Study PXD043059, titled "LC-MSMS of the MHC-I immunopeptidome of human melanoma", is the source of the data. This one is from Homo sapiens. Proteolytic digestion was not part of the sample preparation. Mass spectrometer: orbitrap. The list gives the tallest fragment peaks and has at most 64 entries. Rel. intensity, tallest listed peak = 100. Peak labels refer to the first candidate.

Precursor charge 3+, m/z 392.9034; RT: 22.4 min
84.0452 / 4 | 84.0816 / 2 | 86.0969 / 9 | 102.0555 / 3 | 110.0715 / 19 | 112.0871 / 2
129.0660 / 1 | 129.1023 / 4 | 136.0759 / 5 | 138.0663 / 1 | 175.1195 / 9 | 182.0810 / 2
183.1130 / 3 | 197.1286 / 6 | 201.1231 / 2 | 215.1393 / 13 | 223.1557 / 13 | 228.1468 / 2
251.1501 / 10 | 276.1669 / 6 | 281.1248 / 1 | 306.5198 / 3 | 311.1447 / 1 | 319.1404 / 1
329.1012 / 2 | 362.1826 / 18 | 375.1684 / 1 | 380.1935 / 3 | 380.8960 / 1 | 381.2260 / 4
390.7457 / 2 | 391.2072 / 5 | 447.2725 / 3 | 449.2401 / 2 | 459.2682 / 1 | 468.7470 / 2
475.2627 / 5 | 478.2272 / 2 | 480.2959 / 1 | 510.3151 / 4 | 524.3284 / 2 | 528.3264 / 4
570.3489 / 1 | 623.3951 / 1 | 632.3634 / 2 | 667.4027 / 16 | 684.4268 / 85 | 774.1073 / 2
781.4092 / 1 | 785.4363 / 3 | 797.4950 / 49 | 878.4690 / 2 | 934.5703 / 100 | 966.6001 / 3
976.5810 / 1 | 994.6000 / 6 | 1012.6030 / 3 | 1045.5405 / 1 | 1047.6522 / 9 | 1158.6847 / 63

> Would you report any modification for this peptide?
No.

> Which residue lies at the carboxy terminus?
Residue: arginine (R).

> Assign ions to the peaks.
y1 +R = 175.1195, y5 = 684.4268, y7 +HI = 934.5703, y8 +L = 1047.6522, y8++ = 524.3284, b3 +ELH = 380.1935, y4-NH3 = 570.3489, y5-NH3 = 667.4027, y6-NH3++ = 390.7457, b3-H2O = 362.1826, b4-H2O = 475.2627, a1 = 102.0555, a2 = 215.1393, int(LH-CO) = 223.1557, int(LH) = 251.1501, int(PQKR) = 510.3151, imm E-H2O = 84.0452, imm K-NH3 = 84.0816, imm L/I = 86.0969, imm H = 110.0715, imm R-NH3 = 112.0871

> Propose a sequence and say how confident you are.
ELHIPQKRR - secure

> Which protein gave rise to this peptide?
Serine/threonine-protein kinase 35 (STK35, Q8TDR2), residues 487 to 495.